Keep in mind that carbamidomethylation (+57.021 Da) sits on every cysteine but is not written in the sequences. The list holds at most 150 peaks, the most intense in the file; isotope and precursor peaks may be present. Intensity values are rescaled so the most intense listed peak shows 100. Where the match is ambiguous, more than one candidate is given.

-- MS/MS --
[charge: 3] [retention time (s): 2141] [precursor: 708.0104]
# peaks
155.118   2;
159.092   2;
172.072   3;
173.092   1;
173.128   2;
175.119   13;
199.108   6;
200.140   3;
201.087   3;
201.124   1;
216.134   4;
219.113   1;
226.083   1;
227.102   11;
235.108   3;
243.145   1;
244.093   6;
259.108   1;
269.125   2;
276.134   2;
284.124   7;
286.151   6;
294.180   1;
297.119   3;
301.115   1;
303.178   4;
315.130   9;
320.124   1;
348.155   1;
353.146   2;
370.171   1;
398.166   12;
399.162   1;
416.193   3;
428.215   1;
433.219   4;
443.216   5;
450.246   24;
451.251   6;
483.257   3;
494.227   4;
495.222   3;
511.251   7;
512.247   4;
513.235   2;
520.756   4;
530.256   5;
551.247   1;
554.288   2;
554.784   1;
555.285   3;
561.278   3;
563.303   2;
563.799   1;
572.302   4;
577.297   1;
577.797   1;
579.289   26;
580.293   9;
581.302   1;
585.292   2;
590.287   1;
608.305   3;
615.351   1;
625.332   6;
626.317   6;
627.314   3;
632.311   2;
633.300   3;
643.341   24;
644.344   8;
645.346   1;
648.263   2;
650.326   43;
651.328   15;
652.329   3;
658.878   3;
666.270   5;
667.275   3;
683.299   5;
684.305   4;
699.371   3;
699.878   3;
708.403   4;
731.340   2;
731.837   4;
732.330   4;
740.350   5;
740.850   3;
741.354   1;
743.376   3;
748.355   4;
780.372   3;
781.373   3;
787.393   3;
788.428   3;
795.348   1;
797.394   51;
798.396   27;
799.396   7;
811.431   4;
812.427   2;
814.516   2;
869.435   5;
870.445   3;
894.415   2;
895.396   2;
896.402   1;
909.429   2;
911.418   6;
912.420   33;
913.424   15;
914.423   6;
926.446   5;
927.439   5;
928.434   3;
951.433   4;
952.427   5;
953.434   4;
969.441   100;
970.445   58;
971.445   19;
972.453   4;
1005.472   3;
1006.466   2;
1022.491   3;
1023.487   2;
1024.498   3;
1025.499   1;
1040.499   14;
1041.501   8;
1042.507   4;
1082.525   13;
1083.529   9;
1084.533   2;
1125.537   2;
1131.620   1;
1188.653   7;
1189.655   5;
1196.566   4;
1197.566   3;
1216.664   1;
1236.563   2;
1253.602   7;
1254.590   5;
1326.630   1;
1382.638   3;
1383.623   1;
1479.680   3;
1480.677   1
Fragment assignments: y1 +R (175.119); y2 +Q (303.178); y3 +F (450.246); y4 +E (579.289); y5 +A (650.326); y6 +F (797.394); y7 +D (912.420); y8 +G (969.441); y9 +L (1082.525); y10 +N (1196.566); y12 +EG (1382.638); y13 +P (1479.680); y13^2+ (740.350); b2 +LS (201.124); b5 +KNE (572.302); b6 +A (643.341); b8 +PE (869.435); b10 +GN (1040.499); b10^2+ (520.756); b11^2+ +L (577.297); y2-17 (286.151); y3-17 (433.219); y4-18 (561.278); y5-18 (632.311); y5-17 (633.300); y6-17 (780.372); y7-18 (894.415); y7-17 (895.396); y8-18 (951.433); y11-17 (1236.563); y13-18^2+ (731.340); y13-17^2+ (731.837); b5-18 (554.288); b6-18 (625.332); b6-17 (626.317); b9-17 (909.429); b10-18 (1022.491); a2 (173.128); int(GN) (172.072); int(EA-28) (173.092); int(PE-28) (199.108); int(EA) (201.087); int(SK) (216.134); int(FA) (219.113); int(NE-18) (226.083); int(PE) (227.102); int(KN) (243.145); int(NE) (244.093); int(FQ) (276.134); int(PEG) (284.124); int(NEA-18) (297.119); int(EGN) (301.115); int(NEA) (315.130); int(GDF) (320.124); int(FAE) (348.155); int(PEGN) (398.166); int(FAEF) (495.222); int(PEGNL) (511.251); y3 iso1 (451.251); b11^2+ iso1 (577.797); y4 iso1 (580.293); y4 iso2 (581.302); b6 iso1 (644.344); b6 iso2 (645.346); y5 iso1 (651.328); y5 iso2 (652.329); y13^2+ iso1 (740.850); y13^2+ iso2 (741.354); y6-17 iso1 (781.373); y6 iso1 (798.396); y6 iso2 (799.396); b8 iso1 (870.445); y7-17 iso1 (896.402); y7 iso1 (913.424); y7 iso2 (914.423); y8 iso1 (970.445); y8 iso2 (971.445); y8 iso3 (972.453); b10-18 iso1 (1023.487); b10-18 iso2 (1024.498); b10-18 iso3 (1025.499); b10 iso1 (1041.501); b10 iso2 (1042.507); y9 iso1 (1083.529); y9 iso2 (1084.533); y10 iso1 (1197.566); y13 iso1 (1480.677)
Best hit: LSKNEAPEGNLGDFAEFQR
Est. probability: 0.99
Precursor error: -1.6 ppm
Cleavages seen: 15 of 18
Source protein: General transcription factor 3C polypeptide 4 (GTF3C4, Q9UKN8)
Position in protein: 223-241
Species: Homo sapiens
Order taken from the database: L1-S2, K3-E5

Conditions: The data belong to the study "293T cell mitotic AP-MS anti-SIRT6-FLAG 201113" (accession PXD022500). Material from Homo sapiens was analysed. Recorded for this sample: strain: HEK293T; material: cells; treatment: paclitaxel (mitotic arrest); time: mitosis; medium: DMEM with 10% fetal bovine serum; extract: anti-FLAG immunoprecipitation, in-gel digest. Enzyme: trypsin. Run on Q Exactive HF, fragmented with HCD.